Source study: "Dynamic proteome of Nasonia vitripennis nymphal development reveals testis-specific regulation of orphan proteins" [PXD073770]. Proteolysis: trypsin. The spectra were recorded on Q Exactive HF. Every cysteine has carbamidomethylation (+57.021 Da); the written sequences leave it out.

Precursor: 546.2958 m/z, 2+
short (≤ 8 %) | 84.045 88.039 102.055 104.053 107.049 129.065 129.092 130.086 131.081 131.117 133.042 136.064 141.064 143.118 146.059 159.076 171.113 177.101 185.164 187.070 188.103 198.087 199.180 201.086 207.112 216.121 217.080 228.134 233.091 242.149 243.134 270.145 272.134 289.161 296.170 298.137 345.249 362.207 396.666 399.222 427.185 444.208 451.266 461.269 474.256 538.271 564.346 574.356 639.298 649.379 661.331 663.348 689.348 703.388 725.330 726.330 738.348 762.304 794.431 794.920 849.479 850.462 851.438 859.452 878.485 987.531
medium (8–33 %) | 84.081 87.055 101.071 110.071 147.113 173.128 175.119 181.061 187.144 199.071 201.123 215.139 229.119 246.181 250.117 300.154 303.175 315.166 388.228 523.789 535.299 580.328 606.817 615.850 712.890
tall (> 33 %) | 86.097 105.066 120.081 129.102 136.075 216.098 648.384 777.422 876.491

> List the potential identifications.
SQVEIFVNR
Certainty: high
Alternative assignments: -

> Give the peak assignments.
216.098 [b2]; 86.097 [immonium L/I]; 876.491 [y7]; 777.422 [y6]; 120.081 [immonium F]; 648.384 [y5]; 535.299 [y4]; 175.119 [y1]; 315.166 [b3]; 215.139 [int. EI-28]; 201.123 [int. VE-28]; 229.119 [int. VE]; 199.071 [b2-17]; 87.055 [immonium N]; 388.228 [y3]; 101.071 [immonium Q]; 84.045 [immonium E-18]; 102.055 [immonium E]; 444.208 [b4]; 289.161 [y2]; 272.134 [y2-17]; 427.185 [b4-17]; 243.134 [int. EI]; 198.087 [b2-18]; 987.531 [y8-17]; 188.103 [a2]; 228.134 [int. QV]; 298.137 [b3-17]

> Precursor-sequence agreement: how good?
The calculated m/z equals 546.2958; accordingly, the error equals -0.1 ppm.

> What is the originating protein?
Hepatocyte growth factor-regulated tyrosine kinase substrate (A0A7M7IL32), residues 394 to 402 (shared; other genes: 1).

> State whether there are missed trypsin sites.
It has none.